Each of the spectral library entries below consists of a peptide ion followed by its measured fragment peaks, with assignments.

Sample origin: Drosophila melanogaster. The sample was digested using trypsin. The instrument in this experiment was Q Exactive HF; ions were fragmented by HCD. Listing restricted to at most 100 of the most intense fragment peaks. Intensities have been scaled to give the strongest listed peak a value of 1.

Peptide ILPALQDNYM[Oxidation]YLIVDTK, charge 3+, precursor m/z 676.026
147.113 0.026 "y1"
153.089 0.013
164.726 0.010
175.119 0.041
180.102 0.014
183.077 0.011
185.166 0.011
199.181 0.065 "a2"
201.124 0.011
216.956 0.026
219.150 0.013
227.177 0.028 "b2"
248.162 0.055 "y2"
249.161 0.016
281.095 0.029
282.183 0.019
303.463 0.018
303.505 0.018
309.091 0.010
363.187 0.029 "y3"
389.185 0.017
410.241 0.018
428.253 0.014
462.258 0.039 "y4"
525.270 0.014
575.342 0.052 "y5"
575.827 0.014
585.360 0.116
612.384 1.000
626.808 0.019
627.304 0.021
639.313 0.027
658.368 0.013
659.355 0.021
661.363 0.017
666.860 0.010
688.432 0.031 "y6"
715.444 0.012
740.401 0.011
785.349 0.010
802.377 0.024
839.421 0.010
839.935 0.016
851.486 0.054 "y7"
855.422 0.010
876.477 0.010
879.510 0.018
932.385 0.012
934.529 0.011 "y8-CH4SO"
949.422 0.012
958.437 0.016
998.515 0.017
1042.590 0.011
1066.545 0.016
1071.517 0.017
1080.579 0.013
1091.575 0.017
Confidence in the match: 99%